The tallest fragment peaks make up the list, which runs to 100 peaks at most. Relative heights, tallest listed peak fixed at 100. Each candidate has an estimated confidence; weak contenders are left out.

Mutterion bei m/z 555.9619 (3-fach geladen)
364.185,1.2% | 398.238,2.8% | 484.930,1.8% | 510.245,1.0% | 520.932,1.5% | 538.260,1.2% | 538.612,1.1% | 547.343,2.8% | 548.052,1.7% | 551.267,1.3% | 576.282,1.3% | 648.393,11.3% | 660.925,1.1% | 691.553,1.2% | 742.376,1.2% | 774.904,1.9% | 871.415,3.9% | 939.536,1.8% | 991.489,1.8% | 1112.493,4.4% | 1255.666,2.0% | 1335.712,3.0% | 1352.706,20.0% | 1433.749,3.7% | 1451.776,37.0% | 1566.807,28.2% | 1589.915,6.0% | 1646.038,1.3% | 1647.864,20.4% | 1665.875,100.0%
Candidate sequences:
  VDVGKDQEFTVK[hydroxyisobutyryl]SK [favoured, 80%]
  VDVGKDQEFTVKSK[hydroxyisobutyryl] [outside chance, 10%]
Localization is not certain.
Species: Mus musculus
Observed mass: 1664.864 Da
Fragment matches, assuming the first: 547.34 is y4, 648.39 is y5, 398.24 is y6++, 1352.71 is y11, 1451.78 is y12, 1566.81 is y13, 742.38 is b7, 871.42 is b8, 1433.75 is y12-H2O, 774.90 is y13-H2O++, 551.27 is b10-H2O++, 1665.88 is precursor

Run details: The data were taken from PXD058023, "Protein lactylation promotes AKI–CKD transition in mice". Sample: Mus musculus. Recorded for this sample: material: kidney. enzyme=trypsin. Instrument used: timsTOF Pro. Charge deconvolution was applied to those fragments whose charge was readable.